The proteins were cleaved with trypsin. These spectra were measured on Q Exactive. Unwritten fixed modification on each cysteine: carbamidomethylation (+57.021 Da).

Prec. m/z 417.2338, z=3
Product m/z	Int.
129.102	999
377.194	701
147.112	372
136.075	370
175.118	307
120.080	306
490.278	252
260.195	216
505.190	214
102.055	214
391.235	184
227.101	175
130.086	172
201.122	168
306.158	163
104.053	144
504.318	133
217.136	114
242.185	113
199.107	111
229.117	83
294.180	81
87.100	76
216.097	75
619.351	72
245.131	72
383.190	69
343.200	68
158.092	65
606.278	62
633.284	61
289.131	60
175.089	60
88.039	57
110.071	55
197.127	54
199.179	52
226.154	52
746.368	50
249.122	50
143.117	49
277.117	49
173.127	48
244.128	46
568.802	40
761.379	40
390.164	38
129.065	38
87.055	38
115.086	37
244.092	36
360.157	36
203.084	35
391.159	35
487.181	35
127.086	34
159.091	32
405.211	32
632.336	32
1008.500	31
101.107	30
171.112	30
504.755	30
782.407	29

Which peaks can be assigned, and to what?
147.112 (y1 +K), 260.195 (y2 +L), 391.235 (y3 +M), 504.318 (y4 +I), 619.351 (y5 +D), 782.407 (y6 +Y), 1008.500 (y8 +PE), 504.755 (y8(2+)), 568.802 (y9(2+) +K), 242.185 (b2 +LK), 746.368 (b6), 129.102 (y1-H2O), 130.086 (y1-NH3), 383.190 (y6-NH3(2+)), 360.157 (internal-DIM), 390.164 (internal-PEY), 505.190 (internal-PEYD), 88.039 (Imm-D), 101.107 (Imm-K), 102.055 (Imm-E), 104.053 (Imm-M), 136.075 (Imm-Y)

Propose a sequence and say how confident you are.
  LKPEYDIMLK 99%
Apparently also in the isolation window: LKFENELAMR, charge 3, m/z 417.56; its peaks: 175.118 (y1), 306.158 (y2), 377.194 (y3), 490.278 (y4), 632.336 (b5), 761.379 (b6)